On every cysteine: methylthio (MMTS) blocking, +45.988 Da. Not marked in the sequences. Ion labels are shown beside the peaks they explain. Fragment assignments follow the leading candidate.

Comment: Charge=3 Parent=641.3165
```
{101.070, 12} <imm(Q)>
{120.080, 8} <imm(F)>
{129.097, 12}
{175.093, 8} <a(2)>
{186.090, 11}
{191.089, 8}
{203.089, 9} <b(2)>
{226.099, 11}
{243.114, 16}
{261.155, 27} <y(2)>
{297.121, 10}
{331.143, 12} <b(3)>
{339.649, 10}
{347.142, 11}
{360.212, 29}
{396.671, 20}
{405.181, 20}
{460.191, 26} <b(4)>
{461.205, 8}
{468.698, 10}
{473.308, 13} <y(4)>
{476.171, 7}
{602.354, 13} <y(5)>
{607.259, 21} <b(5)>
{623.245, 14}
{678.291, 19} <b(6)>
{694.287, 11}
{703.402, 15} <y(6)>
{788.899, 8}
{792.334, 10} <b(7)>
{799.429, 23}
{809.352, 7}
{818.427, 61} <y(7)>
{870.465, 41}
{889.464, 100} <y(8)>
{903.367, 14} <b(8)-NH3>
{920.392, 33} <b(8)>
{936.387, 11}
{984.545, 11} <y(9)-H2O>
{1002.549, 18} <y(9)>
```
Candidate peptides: {"MAQEFANQLAN[Deamidated]TEIVNK": 0.99}
Elemental formula: C82H132N22O29S
Calculated monoisotopic mass: 1920.9251 Da
Precursor mass error: +1.3 ppm
Explained intensity: 59%
Backbone bonds with an ion: 13 of 16
Precursor neutral mass: 1920.928 Da
Order not shown by the fragments: M1-A2, I14-V15, N16-K17

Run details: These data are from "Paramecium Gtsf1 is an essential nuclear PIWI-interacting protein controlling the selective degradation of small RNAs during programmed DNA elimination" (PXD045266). This one is from Paramecium triaurelia. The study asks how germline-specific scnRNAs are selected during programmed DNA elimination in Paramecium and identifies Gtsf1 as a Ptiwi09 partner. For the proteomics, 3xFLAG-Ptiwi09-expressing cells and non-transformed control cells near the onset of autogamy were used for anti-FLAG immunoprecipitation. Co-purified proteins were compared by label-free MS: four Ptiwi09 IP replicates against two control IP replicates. Sample conditions: strain: 51; material: whole cells; time: about 1.5 h before onset of autogamy; extract: anti-FLAG immunoprecipitation. Proteins were digested with trypsin. The experiment used LTQ Orbitrap Elite as its mass spectrometer.